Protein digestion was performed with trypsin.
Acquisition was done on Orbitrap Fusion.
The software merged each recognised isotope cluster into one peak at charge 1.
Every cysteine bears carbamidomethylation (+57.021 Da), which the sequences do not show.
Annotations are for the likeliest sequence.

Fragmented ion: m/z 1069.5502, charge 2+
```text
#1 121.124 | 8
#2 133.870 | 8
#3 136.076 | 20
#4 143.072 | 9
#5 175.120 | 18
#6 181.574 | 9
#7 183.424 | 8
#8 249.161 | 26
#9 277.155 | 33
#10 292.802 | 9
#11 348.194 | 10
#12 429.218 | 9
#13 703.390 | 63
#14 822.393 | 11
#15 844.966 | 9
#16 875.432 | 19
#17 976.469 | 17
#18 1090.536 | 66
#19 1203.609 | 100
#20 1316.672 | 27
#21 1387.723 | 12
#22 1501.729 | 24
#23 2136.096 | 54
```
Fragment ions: y1 (175.120) | y7 (703.390) | y9 (875.432) | y11 (1090.536) | y12 (1203.609) | y14 (1387.723) | b2 (277.155) | b3 (348.194) | b8 (822.393) | a2 (249.161) | immonium Y (136.076)
Suggested sequence: IYASTTNALINTGDGVGMALR 0.90
Modifications: none; Chemical formula: C91H152N26O31S; Mass error: +1.0 ppm; Measured neutral mass: 2137.086 Da